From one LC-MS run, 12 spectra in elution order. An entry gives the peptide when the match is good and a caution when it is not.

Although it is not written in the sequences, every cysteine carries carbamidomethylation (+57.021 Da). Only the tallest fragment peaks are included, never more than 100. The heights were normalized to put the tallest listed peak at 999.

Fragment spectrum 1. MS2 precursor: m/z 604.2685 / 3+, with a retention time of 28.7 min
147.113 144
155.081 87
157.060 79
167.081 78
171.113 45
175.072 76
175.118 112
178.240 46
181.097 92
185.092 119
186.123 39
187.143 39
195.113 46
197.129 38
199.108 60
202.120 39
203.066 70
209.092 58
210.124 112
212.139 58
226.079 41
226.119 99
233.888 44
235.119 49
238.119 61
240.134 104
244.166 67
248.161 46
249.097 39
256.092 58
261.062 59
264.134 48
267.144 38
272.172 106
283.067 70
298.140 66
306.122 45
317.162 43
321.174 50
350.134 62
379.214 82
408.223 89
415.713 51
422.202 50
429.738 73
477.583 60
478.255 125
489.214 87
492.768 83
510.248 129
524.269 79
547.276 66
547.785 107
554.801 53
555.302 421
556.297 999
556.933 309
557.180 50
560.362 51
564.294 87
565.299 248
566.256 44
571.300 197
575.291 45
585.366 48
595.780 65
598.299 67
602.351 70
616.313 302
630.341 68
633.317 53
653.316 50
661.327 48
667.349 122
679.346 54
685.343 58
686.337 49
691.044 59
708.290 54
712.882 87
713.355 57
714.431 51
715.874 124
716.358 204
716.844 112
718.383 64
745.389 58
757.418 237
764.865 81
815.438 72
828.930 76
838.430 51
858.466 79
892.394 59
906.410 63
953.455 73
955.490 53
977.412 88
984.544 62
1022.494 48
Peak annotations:
  147.113 y1 +K
  422.202 y4 +MSG
  616.313 y6 +PP
  977.412 y9 +PPS[+79.9663]
  489.214 y9++
  764.865 y14++
  510.248 y14+++
  283.067 b2 +TT[+79.9663]
  186.123 y2-H2O
  598.299 y6-H2O
  685.343 y7-H3PO4
  667.349 y13-H3PO4++
  715.874 y14-H3PO4++
  185.092 b2-H3PO4
Candidate peptides: {"TT[+79.9663]PPTQKPPS[+79.9663]PPMSGK": "60%", "T[+79.9663]TPPTQKPPS[+79.9663]PPMSGK": "30%"}
The site of the modification is ambiguous.
Measured neutral mass: 1809.784 Da

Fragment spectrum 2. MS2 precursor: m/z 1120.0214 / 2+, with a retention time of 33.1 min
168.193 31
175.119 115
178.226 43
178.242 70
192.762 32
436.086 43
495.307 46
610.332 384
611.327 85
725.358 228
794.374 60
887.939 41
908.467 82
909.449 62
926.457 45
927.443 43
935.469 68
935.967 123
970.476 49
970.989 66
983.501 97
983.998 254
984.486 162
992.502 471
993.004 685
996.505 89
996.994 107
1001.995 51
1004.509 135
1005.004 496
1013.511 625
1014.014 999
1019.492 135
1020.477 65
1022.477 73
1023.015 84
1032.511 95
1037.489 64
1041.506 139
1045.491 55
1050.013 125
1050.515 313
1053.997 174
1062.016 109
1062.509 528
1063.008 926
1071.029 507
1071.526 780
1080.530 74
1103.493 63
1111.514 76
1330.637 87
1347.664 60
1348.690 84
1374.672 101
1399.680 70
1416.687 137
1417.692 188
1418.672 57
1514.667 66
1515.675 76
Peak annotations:
  175.119 y1 +R
  908.467 y7
  1037.489 y8 +E
  1347.664 y11 +PGR
  1514.667 y12 +S[+79.9663]
  1062.509 y18++
  610.332 b6
  725.358 b7 +D
  1019.492 y8-H2O
  1020.477 y8-NH3
  1330.637 y11-NH3
  1416.687 y12-H3PO4
  1013.511 y18-H3PO4++
  1053.997 y18-NH3++
  794.374 b8-H3PO4
  927.443 b17-H3PO4++
  1071.029 precursor-H3PO4++
  1111.514 precursor-NH3++
  495.307 int(PLGAR)
  1014.014 y18-H3PO4++ isotope
  1063.008 y18++ isotope
  1071.526 precursor-H3PO4++ isotope
  1417.692 y12-H3PO4 isotope
  1515.675 y12 isotope
Candidate peptides: {"DPLGARDS[+79.9663]PGRESQYQNLR": "90%"}
Share of listed intensity explained: 58%; Cleavages seen: 7 of 18; Measured neutral mass: 2238.028 Da

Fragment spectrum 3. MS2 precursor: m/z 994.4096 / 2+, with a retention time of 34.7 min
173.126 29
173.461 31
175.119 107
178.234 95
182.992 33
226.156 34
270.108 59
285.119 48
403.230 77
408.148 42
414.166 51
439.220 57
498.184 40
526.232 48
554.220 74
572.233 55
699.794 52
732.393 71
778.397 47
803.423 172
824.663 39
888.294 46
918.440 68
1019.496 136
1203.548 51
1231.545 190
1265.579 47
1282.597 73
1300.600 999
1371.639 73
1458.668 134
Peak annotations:
  175.119 y1 +R
  403.230 y3 +VE
  732.393 y6 +SLE
  803.423 y7 +A
  918.440 y8 +D
  1019.496 y9 +T
  699.794 y12++ +PS[+79.9663]D
  1203.548 y11-H3PO4
  1300.600 y12-H3PO4
  1371.639 y13-H3PO4
  1458.668 y14-H3PO4
  285.119 b4-H2O
  414.166 b5-H2O
  572.233 b7-H2O
Candidate peptides: {"GSGTESAPS[+79.9663]DTDASLEVER": "99%"}
Share of listed intensity explained: 68%; Cleavages seen: 7 of 18; Measured neutral mass: 1986.805 Da

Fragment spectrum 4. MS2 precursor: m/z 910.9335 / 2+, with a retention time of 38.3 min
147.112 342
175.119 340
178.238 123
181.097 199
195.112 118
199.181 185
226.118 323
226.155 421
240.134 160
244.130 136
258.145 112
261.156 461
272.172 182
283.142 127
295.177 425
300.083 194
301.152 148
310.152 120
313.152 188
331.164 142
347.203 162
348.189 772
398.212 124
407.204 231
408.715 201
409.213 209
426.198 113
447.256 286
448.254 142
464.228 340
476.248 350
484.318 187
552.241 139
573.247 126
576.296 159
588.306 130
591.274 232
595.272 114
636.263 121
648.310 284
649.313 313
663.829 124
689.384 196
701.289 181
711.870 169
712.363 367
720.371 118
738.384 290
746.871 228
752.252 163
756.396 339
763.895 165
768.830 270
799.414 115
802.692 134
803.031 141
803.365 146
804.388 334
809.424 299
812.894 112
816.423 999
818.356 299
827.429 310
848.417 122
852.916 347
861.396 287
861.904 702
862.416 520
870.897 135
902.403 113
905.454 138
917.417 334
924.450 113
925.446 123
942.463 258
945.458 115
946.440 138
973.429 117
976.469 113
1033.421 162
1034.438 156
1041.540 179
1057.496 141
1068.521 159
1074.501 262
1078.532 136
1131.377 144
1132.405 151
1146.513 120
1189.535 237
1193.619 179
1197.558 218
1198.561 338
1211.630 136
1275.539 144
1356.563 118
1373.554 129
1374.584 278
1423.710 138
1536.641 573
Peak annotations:
  175.119 y1 +R
  588.306 y6
  756.396 y8 +PA
  827.429 y9 +A
  942.463 y10 +D
  1041.540 y11 +V
  1211.630 y13 +GL
  301.152 b3 +QTA
  738.384 y8-H2O
  809.424 y9-H2O
  924.450 y10-H2O
  925.446 y10-NH3
  1193.619 y13-H2O
  711.870 y16-H3PO4++
  283.142 b3-H2O
  861.396 b9-H2O
  902.403 precursor-NH3++
Candidate peptides: {"QTAAS[+79.9663]AGLVDAPAPSAASR": "90%"}
Share of listed intensity explained: 16%; Cleavages seen: 8 of 18; Measured neutral mass: 1819.852 Da

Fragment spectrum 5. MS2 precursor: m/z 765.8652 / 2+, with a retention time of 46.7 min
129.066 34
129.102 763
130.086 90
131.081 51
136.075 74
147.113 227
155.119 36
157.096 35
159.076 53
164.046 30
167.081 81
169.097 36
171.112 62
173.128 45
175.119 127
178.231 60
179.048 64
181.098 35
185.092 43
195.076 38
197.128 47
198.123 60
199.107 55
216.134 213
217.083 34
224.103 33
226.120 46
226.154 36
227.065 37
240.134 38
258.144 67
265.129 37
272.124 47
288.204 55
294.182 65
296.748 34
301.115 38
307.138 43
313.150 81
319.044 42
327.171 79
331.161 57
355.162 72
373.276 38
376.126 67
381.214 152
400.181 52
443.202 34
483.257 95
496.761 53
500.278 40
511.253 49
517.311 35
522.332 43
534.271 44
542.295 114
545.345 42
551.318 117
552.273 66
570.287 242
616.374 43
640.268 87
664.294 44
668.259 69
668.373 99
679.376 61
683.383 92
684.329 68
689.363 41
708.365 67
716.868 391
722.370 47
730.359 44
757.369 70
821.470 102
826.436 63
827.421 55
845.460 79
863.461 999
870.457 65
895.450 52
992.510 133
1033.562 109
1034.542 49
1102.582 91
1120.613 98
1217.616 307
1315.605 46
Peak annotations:
  147.113 y1 +K
  294.182 y2 +F
  381.214 y3 +S
  551.318 y5 +GL
  679.376 y6 +Q
  863.461 y8 +PS
  1033.562 y10 +GL
  216.134 b2 +SK
  331.161 b3 +D
  668.259 b6 +S[+79.9663]GL
  129.102 y1-H2O
  130.086 y1-NH3
  1102.582 y11-H3PO4
  1217.616 y12-H3PO4
  198.123 b2-H2O
  199.107 b2-NH3
  313.150 b3-H2O
  400.181 b4-H3PO4
  570.287 b6-H3PO4
  640.268 a6
  716.868 precursor-H3PO4++
  157.096 int(PS-CO)
  167.081 int(PS-H2O)
  171.112 int(GL)
  185.092 int(PS)
  240.134 int(GLS-H2O)
  258.144 int(GLS)
  483.257 int(PSQGL)
Candidate peptides: {"SKDS[+79.9663]GLPSQGLSFK": "99%"}
Share of listed intensity explained: 58%; Cleavages seen: 9 of 13; Measured neutral mass: 1529.716 Da

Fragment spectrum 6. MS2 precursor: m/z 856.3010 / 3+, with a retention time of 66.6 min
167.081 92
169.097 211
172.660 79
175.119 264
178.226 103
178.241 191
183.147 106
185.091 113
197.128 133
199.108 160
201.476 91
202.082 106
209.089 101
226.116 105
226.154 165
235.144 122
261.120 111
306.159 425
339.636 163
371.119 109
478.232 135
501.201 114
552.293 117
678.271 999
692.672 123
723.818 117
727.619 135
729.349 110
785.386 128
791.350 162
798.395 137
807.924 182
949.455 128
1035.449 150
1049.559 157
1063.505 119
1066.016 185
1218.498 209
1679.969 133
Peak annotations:
  175.119 y1 +R
  306.159 y2 +M
  678.271 y5 +PCD
  339.636 y5++
  791.350 y6 +L
  202.082 b2 +SN
  1218.498 y11-H3PO4
  261.120 a3
Candidate peptides: {"SNSS[+79.9663]YLGSDEMGS[+79.9663]GDELPCDMR": "30%", "SNS[+79.9663]SYLGSDEMGS[+79.9663]GDELPCDMR": "30%", "SNSSYLGS[+79.9663]DEMGS[+79.9663]GDELPCDMR": "15%", "SNSSY[+79.9663]LGSDEMGS[+79.9663]GDELPCDMR": "5%"}
The site of the modification is ambiguous.
Measured neutral mass: 2565.881 Da

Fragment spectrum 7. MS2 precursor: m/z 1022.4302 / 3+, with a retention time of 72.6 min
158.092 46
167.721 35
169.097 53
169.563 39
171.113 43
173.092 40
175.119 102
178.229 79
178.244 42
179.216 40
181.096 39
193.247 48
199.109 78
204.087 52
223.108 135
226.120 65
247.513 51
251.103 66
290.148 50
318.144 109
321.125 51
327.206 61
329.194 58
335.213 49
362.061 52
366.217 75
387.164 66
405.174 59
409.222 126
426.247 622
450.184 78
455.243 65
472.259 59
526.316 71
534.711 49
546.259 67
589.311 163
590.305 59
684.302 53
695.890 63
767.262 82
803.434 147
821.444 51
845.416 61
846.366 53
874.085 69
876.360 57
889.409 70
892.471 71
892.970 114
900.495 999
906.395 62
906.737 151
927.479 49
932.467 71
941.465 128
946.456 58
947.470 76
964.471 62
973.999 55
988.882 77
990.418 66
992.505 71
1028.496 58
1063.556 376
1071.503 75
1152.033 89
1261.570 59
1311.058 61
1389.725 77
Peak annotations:
  175.119 y1 +R
  329.194 y3 +PG
  426.247 y4 +P
  589.311 y5 +Y
  803.434 y7 +TL
  900.495 y8 +P
  1063.556 y9 +Y
  941.465 y16++
  251.103 b2 +YS
  405.174 b4 +PG
  158.092 y1-NH3
  409.222 y4-NH3
  892.471 y16-H3PO4++
  932.467 y16-H2O++
  387.164 b4-H2O
  223.108 a2
  171.113 int(PT-CO)
  181.096 int(PT-H2O)
  199.109 int(PT)
  318.144 int(PGY)
  892.970 y16-H3PO4++ isotope
Candidate peptides: {"YSPGYCSSDS[+79.9663]PLDS[+79.9663]PTKYPTLYPPGR": "50%", "YSPGYCS[+79.9663]SDSPLDS[+79.9663]PTKYPTLYPPGR": "10%", "YSPGYCSS[+79.9663]DSPLDS[+79.9663]PTKYPTLYPPGR": "10%"}
The site of the modification is ambiguous.
Measured neutral mass: 3064.269 Da

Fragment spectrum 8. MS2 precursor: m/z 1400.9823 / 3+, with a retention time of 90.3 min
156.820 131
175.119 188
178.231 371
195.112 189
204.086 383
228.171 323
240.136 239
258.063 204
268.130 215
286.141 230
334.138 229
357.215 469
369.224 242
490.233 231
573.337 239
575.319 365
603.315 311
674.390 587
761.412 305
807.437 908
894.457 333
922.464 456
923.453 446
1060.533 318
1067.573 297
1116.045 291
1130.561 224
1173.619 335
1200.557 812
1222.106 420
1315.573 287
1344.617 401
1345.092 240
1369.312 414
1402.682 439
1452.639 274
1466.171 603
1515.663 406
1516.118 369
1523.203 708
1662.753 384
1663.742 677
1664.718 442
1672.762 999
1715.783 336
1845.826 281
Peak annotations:
  175.119 y1 +R
  573.337 y5
  807.437 y7 +FS
  922.464 y8 +D
  1200.557 y10 +YD
  1315.573 y11 +D
  228.171 b2 +VK
  357.215 b3 +E
  674.390 b6 +FGI
  1060.533 b10
  1173.619 b11 +I
  334.138 int(EFG)
Candidate peptides: {"VKEFGISPSDIPFSQGGGSRPDLS[+79.9663]PSYDYDDFSPSITR": "60%", "VKEFGISPSDIPFS[+79.9663]QGGGSRPDLSPSYDYDDFSPSITR": "15%", "VKEFGISPSDIPFSQGGGS[+79.9663]RPDLSPSYDYDDFSPSITR": "10%"}
The site of the modification is ambiguous.
Measured neutral mass: 4199.925 Da

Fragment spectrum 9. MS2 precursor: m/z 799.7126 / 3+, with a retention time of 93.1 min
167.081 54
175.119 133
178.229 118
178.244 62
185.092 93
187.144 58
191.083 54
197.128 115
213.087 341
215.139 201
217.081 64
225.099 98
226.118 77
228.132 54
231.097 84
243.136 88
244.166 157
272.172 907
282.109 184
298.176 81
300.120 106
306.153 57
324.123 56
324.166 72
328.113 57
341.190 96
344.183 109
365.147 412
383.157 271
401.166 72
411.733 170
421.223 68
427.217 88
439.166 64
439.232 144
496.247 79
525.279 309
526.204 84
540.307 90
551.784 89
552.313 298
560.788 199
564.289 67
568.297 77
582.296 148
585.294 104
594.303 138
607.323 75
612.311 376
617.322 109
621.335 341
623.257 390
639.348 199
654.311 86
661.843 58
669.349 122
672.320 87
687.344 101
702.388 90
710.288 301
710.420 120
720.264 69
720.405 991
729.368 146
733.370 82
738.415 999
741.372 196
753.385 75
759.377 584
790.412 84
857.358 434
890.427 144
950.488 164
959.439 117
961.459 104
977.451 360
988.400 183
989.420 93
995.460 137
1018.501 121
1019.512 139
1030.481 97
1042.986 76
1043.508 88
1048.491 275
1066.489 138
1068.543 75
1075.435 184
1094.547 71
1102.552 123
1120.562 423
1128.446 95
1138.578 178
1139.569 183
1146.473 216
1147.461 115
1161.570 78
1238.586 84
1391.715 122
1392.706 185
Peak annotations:
  175.119 y1 +R
  272.172 y2 +P
  439.166 y3 +S[+79.9663]
  526.204 y4 +S
  623.257 y5 +P
  710.288 y6 +S
  857.358 y7 +F
  988.400 y8 +M
  1075.435 y9 +S
  1146.473 y10 +A
  225.099 b2 +HS
  439.232 b4 +TL
  552.313 b5 +L
  639.348 b6 +S
  738.415 b7 +V
  950.488 b9 +PD
  1138.578 b11 +ST
  341.190 y3-H3PO4
  525.279 y5-H3PO4
  612.311 y6-H3PO4
  759.377 y7-H3PO4
  890.427 y8-H3PO4
  977.451 y9-H3PO4
  1048.491 y10-H3PO4
  1128.446 y10-H2O
  1161.570 y11-H3PO4
  421.223 b4-H2O
  621.335 b6-H2O
  720.405 b7-H2O
  1019.512 b10-H2O
  1120.562 b11-H2O
  560.788 b11-H2O++
  617.322 b12-H2O++
  1391.715 b14-H2O
  710.420 a7
  167.081 int(SP-H2O)
  185.092 int(SP)
  187.144 int(TL-CO)
  197.128 int(VP)
  213.087 int(PD)
  215.139 int(TL)
  282.109 int(PDS-H2O)
  300.120 int(PDS)
  401.166 int(PDST)
  585.294 int(PDSTLA)
Candidate peptides: {"HSTLLSVPDSTLASMFSPSS[+79.9663]PR": "95%"}
Share of listed intensity explained: 65%; Cleavages seen: 17 of 21; Measured neutral mass: 2396.116 Da

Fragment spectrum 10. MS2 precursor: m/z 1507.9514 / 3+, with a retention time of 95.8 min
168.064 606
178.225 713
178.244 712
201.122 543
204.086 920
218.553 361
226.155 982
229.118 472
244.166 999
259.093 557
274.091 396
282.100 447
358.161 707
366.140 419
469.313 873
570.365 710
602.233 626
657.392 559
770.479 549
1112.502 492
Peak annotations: no assignments
Candidate peptides: unidentified
Measured neutral mass: 4520.832 Da

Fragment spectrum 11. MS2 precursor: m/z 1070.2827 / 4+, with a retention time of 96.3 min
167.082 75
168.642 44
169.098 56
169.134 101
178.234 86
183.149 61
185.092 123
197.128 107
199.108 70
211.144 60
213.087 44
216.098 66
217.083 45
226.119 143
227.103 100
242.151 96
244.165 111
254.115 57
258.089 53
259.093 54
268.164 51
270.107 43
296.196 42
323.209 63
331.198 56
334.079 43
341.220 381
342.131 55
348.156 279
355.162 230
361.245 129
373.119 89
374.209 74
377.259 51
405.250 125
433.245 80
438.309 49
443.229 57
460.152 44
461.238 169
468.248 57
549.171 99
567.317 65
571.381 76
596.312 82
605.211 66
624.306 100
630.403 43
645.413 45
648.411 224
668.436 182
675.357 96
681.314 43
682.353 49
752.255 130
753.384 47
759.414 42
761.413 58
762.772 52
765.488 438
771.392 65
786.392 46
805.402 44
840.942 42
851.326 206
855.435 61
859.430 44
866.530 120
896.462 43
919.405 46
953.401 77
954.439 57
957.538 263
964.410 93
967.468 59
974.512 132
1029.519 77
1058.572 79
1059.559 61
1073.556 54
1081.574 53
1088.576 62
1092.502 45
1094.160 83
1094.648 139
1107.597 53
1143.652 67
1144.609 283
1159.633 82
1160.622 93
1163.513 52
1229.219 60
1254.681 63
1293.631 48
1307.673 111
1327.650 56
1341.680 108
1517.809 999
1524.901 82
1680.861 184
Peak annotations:
  244.165 y2 +PK
  341.220 y3 +P
  648.411 y6 +PPL
  213.087 b2 +DP
  373.119 b3 +C
  460.152 b4 +S
  752.255 b6 +YE
  851.326 b7 +V
  964.410 b8 +L
  1163.513 b10 +QA
  323.209 y3-H2O
  1524.901 y14-H3PO4
  1094.160 y21-H3PO4++
  605.211 b5-H2O
  185.092 a2
Candidate peptides: {"DPCSYEVLQASDIMDGPDPGAPVKLPCLPVKLS[+79.9663]PPLPPK": "90%"}
Share of listed intensity explained: 18%; Cleavages seen: 10 of 38; Measured neutral mass: 4277.102 Da

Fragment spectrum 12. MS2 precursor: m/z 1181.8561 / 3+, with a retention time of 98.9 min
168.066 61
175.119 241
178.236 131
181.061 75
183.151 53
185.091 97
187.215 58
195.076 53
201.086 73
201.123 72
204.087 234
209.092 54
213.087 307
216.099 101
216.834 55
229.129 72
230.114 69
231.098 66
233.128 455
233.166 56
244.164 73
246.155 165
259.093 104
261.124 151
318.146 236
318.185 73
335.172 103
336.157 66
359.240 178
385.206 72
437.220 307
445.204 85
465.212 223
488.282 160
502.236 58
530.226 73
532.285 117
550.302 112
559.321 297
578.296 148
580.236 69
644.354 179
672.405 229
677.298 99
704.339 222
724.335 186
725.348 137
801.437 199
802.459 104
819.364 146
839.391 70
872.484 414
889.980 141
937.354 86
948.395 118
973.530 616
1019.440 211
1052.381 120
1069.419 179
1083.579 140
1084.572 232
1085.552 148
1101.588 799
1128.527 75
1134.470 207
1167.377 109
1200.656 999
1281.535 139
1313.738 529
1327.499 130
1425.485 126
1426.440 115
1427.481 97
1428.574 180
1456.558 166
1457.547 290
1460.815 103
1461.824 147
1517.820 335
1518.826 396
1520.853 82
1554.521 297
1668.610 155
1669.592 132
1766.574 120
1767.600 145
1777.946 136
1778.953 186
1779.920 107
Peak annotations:
  175.119 y1 +R
  246.155 y2 +A
  359.240 y3 +I
  488.282 y4 +E
  559.321 y5 +A
  672.405 y6 +I
  801.437 y7 +E
  872.484 y8 +A
  973.530 y9 +T
  1101.588 y10 +Q
  1200.656 y11 +V
  1313.738 y12 +I
  1460.815 y13 +F
  1517.820 y14 +G
  1777.946 y16 +PY
  216.099 b2 +SQ
  937.354 b8
  1052.381 b9 +D
  1167.377 b10 +D
  1425.485 b12 +EE
  1554.521 b13 +E
  1766.574 b15 +PD
  229.129 y2-NH3
  1083.579 y10-H2O
  1084.572 y10-NH3
  724.335 b7-H3PO4
  1069.419 b10-H3PO4
  1327.499 b12-H3PO4
  1456.558 b13-H3PO4
  1668.610 b15-H3PO4
  185.091 int(PD-CO)
  201.086 int(AE)
  213.087 int(PD)
  230.114 int(QT)
  231.098 int(EE-CO)
  233.128 int(PY-CO)
  259.093 int(EE)
  261.124 int(PY)
  318.146 int(PYG)
  385.206 int(AEIA)
  465.212 int(PYGF)
  530.226 int(PDPYG)
  578.296 int(PYGFI)
  1461.824 y13 isotope
  1518.826 y14 isotope
  1778.953 y16 isotope
Candidate peptides: {"SQGPRDT[+79.9663]DDDEEEPDPYGFIVQTAEIAEIAR": "80%", "S[+79.9663]QGPRDTDDDEEEPDPYGFIVQTAEIAEIAR": "20%"}
The site of the modification is ambiguous.
Measured neutral mass: 3542.546 Da

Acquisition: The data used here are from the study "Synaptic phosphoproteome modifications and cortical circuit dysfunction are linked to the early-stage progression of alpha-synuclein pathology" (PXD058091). Derived from Mus musculus. Proteins were subjected to digestion with trypsin. The measurements used Orbitrap Fusion Lumos as the mass spectrometer and HCD for fragmentation.